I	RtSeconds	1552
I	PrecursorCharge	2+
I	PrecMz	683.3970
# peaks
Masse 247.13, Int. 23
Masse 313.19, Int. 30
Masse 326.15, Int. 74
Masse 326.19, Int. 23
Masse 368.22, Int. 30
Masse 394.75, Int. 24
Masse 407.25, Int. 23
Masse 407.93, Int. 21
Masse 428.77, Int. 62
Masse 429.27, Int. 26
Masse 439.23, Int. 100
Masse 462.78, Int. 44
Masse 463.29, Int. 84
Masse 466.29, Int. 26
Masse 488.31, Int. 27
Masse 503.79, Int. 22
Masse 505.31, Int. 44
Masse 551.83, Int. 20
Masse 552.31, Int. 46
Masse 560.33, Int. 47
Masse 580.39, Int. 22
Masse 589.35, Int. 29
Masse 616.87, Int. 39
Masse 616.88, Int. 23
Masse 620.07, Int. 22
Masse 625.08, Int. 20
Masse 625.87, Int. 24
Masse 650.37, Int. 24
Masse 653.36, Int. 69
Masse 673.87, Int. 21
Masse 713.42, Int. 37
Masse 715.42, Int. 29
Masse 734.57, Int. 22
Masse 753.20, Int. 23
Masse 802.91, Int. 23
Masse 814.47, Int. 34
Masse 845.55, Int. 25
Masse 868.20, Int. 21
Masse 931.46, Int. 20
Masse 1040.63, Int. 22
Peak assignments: 247.13 y2 +LD | 488.31 y4 +KL | 713.42 y6 +PQ | 814.47 y7 +T | 1040.63 y9 +IL | 589.35 y10^2 +H | 326.15 b3 +STH | 439.23 b4 +I | 552.31 b5 +L | 653.36 b6 +T | 503.79 b9^2 +PQK | 560.33 b10^2 +L | 616.87 b11^2 +L | 580.39 PQKLL internal
Top hit: STHILTPQKLLD, probable
Modifications: none; Calculated monoisotopic mass: 1364.7664 Da; Share of listed intensity explained: 44%; Bond coverage: 9 of 11; Species: Mus musculus; Precursor neutral mass: 1364.779 Da; Residues the ladder does not order: S1-T2, P7-Q8

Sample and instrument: Sample from Mus musculus. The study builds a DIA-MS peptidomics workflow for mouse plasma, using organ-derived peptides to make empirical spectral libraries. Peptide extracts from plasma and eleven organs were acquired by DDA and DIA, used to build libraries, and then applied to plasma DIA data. Data were acquired on peptides that had not been treated with a protease. These spectra were measured on timsTOF HT.